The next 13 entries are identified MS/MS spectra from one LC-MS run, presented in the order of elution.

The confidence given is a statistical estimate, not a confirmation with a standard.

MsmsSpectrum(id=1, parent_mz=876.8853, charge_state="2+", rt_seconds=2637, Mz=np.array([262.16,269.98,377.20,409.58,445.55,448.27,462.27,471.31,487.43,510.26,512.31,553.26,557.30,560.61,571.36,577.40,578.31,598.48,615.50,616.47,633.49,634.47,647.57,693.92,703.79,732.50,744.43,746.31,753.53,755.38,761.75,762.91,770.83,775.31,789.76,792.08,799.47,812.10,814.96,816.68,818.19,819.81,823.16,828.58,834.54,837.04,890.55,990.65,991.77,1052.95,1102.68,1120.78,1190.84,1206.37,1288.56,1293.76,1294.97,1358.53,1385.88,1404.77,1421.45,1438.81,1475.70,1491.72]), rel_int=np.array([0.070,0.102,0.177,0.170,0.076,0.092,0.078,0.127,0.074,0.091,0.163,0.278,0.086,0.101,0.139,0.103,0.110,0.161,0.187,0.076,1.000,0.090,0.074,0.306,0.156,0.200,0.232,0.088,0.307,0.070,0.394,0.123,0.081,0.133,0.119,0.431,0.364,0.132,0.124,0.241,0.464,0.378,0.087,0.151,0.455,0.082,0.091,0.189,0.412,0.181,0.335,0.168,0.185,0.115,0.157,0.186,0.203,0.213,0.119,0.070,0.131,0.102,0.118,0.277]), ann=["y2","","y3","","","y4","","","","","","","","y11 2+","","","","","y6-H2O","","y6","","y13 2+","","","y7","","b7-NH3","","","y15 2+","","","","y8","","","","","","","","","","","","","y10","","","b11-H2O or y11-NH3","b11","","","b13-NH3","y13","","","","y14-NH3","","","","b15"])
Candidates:
1. TETQSSENSGVGQADSR - 0.99
Mods: none | Precursor error: +0.1 ppm | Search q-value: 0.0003 | Precursor neutral mass: 1751.756 Da

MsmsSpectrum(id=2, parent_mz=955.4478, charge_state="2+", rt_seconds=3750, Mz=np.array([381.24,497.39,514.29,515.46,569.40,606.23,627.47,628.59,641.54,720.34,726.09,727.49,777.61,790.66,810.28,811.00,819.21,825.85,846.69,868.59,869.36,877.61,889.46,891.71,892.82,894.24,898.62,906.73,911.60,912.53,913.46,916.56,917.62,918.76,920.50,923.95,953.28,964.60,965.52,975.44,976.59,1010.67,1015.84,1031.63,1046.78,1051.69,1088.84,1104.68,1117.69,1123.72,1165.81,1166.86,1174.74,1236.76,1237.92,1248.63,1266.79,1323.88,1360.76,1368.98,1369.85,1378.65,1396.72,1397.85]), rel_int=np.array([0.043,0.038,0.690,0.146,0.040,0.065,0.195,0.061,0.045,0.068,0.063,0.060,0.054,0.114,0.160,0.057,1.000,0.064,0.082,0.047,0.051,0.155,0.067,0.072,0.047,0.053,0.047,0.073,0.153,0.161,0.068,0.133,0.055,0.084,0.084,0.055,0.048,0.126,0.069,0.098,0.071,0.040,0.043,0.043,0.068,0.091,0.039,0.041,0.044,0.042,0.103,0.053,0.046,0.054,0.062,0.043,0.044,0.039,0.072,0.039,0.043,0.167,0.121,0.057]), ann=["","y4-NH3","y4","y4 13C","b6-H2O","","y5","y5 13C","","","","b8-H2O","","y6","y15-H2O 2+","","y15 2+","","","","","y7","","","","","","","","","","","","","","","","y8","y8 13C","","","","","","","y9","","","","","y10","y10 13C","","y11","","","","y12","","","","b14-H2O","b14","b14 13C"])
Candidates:
1. SSVPESSANSSSYLPNQR - 0.99
Mods: none | Precursor error: -0.2 ppm | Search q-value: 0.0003 | Precursor neutral mass: 1908.881 Da

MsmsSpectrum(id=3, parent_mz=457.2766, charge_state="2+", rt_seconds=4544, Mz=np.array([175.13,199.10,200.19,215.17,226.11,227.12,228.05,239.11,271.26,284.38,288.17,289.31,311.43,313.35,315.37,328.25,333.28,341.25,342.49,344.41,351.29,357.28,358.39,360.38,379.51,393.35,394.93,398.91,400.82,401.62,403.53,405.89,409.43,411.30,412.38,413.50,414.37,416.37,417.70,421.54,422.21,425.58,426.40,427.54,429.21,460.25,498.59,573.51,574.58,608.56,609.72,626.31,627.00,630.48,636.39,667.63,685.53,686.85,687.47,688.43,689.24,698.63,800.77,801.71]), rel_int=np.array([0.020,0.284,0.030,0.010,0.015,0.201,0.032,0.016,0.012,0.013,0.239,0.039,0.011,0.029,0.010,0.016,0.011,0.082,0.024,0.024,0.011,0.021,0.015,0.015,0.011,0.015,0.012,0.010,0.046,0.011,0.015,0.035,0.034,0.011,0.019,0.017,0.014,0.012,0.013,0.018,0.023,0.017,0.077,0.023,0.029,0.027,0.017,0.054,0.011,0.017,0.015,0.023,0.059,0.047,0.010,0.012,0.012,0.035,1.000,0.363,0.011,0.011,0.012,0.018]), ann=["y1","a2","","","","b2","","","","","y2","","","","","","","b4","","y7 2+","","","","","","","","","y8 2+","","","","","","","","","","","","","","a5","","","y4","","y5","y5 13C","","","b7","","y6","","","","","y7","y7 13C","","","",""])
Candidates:
1. LIGGLGDLR - 0.99
Mods: none | Precursor error: -0.7 ppm | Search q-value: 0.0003 | Precursor neutral mass: 912.539 Da

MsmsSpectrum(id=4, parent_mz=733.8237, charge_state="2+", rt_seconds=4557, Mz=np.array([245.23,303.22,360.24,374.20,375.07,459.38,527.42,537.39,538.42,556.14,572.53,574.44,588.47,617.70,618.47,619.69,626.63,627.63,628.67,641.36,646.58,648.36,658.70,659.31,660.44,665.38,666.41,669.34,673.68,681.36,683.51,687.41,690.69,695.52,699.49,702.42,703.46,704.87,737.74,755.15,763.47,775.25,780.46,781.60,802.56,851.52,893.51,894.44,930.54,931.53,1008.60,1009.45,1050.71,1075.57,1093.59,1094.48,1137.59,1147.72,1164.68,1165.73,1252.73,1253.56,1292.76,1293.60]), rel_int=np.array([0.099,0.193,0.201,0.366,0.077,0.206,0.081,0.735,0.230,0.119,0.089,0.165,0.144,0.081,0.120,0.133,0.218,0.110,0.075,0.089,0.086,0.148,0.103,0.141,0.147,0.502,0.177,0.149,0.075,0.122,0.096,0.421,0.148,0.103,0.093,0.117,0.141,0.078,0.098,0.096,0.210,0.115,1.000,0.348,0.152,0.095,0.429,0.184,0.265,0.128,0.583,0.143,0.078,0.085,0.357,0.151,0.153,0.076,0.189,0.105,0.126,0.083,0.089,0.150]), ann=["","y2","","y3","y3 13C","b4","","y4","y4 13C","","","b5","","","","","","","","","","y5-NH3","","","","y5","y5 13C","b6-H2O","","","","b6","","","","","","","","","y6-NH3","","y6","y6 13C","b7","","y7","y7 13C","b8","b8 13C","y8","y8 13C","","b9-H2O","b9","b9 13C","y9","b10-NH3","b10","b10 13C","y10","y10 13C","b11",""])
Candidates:
1. DVDEDLDQYAQR - 0.99
Mods: none | Precursor error: +0.5 ppm | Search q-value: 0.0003 | Precursor neutral mass: 1465.633 Da

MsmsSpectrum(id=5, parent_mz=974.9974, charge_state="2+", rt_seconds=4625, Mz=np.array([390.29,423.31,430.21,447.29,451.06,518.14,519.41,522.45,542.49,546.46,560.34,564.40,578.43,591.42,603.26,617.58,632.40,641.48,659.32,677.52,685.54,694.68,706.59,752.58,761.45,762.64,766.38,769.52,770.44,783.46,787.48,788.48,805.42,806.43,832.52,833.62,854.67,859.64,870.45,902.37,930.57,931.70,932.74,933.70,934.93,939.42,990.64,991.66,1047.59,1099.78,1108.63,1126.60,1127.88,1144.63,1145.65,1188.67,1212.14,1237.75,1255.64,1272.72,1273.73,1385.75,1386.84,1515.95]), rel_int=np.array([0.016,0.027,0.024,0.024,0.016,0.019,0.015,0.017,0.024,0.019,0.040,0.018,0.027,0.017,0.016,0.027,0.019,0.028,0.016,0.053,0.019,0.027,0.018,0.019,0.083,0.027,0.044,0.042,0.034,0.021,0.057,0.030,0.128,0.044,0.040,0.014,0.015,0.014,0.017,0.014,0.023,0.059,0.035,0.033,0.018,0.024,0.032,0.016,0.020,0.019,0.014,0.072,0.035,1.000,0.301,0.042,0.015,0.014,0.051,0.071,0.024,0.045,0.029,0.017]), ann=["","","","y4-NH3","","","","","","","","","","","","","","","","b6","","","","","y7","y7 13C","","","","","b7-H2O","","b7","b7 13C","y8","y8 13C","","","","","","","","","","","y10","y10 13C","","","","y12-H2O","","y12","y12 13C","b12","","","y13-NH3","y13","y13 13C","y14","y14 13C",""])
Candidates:
1. VSTFELQPGGTAPLSSTEK - 0.90
Mods: none | Precursor error: +0.7 ppm | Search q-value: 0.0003 | Precursor neutral mass: 1947.980 Da

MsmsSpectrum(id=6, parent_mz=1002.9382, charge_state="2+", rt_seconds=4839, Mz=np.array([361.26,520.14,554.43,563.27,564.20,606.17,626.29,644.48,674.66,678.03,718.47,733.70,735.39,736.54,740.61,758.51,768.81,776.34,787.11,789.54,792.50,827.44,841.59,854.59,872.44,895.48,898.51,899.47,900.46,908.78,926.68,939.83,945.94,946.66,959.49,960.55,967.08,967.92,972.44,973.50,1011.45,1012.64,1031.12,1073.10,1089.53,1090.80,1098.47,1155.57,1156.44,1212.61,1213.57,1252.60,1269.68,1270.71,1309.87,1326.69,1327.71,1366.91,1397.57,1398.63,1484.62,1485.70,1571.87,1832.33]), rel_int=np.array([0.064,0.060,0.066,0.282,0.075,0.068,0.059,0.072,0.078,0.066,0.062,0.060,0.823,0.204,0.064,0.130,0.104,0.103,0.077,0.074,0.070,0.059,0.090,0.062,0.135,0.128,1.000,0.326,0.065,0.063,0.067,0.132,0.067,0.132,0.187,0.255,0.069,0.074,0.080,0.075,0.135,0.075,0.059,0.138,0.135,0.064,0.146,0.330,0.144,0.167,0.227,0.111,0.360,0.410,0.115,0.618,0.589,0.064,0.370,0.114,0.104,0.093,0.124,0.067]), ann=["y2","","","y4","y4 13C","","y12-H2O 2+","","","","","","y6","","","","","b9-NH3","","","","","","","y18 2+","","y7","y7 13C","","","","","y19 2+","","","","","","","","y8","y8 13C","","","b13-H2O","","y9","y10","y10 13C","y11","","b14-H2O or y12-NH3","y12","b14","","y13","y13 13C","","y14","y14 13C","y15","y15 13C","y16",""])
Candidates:
1. NFGDSSAGGGGSIYGDTTWR - 0.99
Mods: none | Precursor error: +0.4 ppm | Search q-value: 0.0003 | Precursor neutral mass: 2003.862 Da

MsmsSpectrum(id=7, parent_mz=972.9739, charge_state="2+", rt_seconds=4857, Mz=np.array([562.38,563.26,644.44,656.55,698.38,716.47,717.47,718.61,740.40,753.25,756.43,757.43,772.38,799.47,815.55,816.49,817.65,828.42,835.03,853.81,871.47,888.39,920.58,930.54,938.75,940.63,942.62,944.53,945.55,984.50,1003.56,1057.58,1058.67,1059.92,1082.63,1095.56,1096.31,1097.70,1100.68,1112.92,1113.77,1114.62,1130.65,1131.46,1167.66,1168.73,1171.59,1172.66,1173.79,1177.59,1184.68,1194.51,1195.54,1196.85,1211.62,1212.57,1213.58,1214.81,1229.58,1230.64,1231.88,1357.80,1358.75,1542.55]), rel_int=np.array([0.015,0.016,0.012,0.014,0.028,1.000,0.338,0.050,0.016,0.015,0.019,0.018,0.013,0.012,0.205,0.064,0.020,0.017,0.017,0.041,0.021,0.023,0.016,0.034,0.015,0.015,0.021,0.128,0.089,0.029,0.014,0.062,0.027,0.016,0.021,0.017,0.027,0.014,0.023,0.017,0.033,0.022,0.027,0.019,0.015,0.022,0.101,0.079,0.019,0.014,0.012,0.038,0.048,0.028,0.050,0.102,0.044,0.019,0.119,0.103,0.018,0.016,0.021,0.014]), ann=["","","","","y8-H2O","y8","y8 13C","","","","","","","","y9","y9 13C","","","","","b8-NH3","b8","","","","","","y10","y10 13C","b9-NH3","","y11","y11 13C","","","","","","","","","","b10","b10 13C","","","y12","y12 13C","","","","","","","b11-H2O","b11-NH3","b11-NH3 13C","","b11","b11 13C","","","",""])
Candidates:
1. LNSGDTWNLEVPGGTSAAR - 0.90
Mods: none | Precursor error: -0.2 ppm | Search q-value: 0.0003 | Precursor neutral mass: 1943.933 Da

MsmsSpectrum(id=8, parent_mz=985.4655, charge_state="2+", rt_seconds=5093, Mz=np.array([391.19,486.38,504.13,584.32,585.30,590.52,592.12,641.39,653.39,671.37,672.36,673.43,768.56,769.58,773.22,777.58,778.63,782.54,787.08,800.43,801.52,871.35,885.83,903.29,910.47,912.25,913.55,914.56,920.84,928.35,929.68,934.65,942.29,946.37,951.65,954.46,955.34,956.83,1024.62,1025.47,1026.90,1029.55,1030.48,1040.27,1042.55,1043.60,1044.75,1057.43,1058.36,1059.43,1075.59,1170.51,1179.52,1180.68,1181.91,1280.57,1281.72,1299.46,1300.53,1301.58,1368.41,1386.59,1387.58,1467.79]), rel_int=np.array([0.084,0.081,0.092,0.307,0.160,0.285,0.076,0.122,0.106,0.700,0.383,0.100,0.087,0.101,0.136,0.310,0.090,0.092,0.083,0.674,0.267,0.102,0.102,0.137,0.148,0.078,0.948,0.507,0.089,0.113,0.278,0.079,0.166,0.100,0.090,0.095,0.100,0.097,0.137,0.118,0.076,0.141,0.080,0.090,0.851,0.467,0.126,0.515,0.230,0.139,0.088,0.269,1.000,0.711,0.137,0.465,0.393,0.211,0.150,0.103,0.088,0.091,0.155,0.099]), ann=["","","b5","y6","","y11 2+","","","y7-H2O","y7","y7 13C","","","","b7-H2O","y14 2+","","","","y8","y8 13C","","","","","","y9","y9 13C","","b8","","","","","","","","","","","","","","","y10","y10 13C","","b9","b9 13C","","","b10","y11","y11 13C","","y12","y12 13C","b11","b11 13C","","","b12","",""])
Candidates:
1. [Acetyl]-ASTDSWTHEIESPVAAAR - 0.99
Mods: acetylation on the N-terminus | Precursor error: -0.7 ppm | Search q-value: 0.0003 | Precursor neutral mass: 1968.916 Da

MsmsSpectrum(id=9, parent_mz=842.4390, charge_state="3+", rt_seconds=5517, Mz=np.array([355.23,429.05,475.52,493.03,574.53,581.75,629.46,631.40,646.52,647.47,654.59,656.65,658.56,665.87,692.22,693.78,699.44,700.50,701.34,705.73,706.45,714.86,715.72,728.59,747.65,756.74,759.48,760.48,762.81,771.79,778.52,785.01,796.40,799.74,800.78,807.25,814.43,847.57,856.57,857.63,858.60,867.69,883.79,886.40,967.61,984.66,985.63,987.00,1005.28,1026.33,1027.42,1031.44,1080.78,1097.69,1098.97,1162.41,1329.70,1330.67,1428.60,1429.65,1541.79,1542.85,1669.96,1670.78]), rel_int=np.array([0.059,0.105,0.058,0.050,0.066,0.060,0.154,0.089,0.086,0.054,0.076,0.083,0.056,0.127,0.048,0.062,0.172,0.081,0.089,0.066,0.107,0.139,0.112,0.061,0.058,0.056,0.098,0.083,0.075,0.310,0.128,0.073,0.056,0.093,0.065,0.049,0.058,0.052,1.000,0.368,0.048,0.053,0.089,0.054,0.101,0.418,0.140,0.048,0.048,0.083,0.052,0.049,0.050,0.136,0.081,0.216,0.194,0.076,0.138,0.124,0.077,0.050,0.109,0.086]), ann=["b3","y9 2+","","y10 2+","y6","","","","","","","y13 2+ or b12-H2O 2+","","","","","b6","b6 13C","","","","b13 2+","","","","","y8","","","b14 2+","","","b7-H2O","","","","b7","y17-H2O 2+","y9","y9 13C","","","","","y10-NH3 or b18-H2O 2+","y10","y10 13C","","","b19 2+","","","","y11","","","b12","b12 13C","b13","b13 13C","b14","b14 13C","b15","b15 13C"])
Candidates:
1. QILTGWDANQSDVIQPNAVTGLGK - 0.90
Mods: none | Precursor error: +1.2 ppm | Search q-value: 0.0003 | Precursor neutral mass: 2524.295 Da

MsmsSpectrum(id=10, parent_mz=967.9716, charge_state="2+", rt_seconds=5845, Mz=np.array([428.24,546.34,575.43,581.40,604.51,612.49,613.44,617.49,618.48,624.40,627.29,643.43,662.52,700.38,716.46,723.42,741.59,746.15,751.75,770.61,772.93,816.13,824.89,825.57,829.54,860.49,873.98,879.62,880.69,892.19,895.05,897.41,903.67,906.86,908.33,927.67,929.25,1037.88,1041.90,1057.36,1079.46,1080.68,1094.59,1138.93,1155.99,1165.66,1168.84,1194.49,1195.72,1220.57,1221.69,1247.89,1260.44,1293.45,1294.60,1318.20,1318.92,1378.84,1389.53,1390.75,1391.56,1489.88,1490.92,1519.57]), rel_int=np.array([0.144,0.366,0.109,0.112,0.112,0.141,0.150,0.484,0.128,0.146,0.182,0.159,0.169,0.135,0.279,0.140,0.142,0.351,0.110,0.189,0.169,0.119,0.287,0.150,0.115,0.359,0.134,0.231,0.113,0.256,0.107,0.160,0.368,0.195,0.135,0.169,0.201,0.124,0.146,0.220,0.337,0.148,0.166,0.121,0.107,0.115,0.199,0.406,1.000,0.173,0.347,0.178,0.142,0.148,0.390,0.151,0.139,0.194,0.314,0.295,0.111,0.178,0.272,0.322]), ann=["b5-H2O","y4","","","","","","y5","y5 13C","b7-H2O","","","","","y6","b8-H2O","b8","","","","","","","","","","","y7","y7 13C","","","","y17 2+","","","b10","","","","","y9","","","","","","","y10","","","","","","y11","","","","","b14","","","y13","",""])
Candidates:
1. [Acetyl]-SSATGPVVDAEYVAEIER - 0.99
Mods: acetylation on the N-terminus | Precursor error: +0.9 ppm | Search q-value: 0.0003 | Precursor neutral mass: 1933.929 Da

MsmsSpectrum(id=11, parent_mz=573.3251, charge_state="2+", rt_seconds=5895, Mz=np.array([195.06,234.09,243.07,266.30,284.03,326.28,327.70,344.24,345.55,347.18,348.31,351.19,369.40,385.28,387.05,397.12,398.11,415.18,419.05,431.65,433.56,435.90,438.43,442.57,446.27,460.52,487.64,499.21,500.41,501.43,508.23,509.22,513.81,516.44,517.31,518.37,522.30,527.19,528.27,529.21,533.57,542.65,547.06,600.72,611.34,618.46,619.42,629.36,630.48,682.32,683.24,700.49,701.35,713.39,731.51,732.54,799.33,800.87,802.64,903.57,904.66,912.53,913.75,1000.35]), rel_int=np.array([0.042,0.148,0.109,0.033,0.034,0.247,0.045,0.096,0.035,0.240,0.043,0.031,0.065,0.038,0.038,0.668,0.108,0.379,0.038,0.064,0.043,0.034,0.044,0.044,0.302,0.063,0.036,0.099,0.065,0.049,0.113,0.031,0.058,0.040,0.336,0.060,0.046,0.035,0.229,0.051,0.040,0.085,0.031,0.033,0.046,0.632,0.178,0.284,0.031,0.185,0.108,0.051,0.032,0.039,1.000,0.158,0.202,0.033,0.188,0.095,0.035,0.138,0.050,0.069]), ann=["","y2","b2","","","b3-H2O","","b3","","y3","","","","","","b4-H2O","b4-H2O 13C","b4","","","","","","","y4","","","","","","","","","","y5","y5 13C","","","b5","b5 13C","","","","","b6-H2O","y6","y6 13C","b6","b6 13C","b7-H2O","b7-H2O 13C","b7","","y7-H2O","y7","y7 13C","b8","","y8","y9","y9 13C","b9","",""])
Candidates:
1. [Acetyl]-AETAITAVLSK - 0.99
Mods: acetylation on the N-terminus | Precursor error: +1.5 ppm | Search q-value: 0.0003 | Precursor neutral mass: 1144.636 Da

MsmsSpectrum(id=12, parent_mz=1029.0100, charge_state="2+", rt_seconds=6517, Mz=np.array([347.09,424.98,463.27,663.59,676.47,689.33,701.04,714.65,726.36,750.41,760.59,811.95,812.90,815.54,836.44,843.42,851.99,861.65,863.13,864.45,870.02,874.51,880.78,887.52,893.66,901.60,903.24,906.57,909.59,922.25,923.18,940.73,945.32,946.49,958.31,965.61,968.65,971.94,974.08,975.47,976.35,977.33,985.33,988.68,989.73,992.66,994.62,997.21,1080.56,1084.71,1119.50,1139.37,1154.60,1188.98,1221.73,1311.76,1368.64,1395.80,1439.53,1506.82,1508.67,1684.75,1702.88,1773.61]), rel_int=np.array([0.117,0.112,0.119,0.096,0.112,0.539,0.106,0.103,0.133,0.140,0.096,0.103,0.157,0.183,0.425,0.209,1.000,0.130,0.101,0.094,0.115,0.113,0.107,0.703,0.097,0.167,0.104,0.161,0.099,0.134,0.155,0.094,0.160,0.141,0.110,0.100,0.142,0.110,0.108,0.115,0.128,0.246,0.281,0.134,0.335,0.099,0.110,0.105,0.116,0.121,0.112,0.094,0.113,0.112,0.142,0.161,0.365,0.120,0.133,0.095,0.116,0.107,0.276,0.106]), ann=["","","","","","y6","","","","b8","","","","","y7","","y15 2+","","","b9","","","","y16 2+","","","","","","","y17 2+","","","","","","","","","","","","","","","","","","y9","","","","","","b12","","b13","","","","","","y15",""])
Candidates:
1. [Acetyl]-AVAAPGQLNLDEFPSWGSR - 0.99
Mods: acetylation on the N-terminus | Precursor error: +2.0 ppm | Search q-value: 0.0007 | Precursor neutral mass: 2056.005 Da

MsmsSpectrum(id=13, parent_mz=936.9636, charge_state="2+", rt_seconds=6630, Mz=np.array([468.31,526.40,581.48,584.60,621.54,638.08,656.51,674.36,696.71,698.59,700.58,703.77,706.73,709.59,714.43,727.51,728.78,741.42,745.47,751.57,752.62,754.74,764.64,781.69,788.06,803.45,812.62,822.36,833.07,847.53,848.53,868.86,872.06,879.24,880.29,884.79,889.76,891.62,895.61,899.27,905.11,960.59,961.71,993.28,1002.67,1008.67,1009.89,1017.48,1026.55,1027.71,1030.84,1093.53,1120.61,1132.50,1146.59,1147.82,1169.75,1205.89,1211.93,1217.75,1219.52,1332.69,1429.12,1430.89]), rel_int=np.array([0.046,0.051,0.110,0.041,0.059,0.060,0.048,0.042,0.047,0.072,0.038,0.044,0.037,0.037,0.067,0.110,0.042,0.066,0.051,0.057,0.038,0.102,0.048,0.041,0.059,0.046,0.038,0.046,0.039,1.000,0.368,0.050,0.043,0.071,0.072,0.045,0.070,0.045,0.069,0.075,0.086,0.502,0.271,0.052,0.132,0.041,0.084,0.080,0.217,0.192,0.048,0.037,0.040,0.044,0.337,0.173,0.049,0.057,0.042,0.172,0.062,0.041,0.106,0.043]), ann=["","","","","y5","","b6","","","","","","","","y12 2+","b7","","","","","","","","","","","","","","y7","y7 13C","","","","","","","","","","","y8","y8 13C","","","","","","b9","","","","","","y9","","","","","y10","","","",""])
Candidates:
1. SQDDPLAWLPEGFLER - 0.90
Mods: none | Precursor error: +3.9 ppm | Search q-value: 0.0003 | Precursor neutral mass: 1871.913 Da

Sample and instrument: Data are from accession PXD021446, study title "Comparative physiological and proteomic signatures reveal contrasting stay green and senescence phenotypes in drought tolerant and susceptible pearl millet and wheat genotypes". Organisms in this study: Triticum aestivum and [Pennisetum] glaucum subsp. monodii. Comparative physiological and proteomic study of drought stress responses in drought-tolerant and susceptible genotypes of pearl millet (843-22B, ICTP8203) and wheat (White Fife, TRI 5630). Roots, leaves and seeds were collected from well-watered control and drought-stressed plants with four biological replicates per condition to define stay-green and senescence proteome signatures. Experimental condition: extract: total protein, SDS-PAGE pre-fractionated, in-gel tryptic digest. Peptides were generated by digestion with trypsin. Mass spectrometer LTQ Orbitrap Elite, fragmentation CID. The fragment scans are low resolution (about ±0.5 m/z).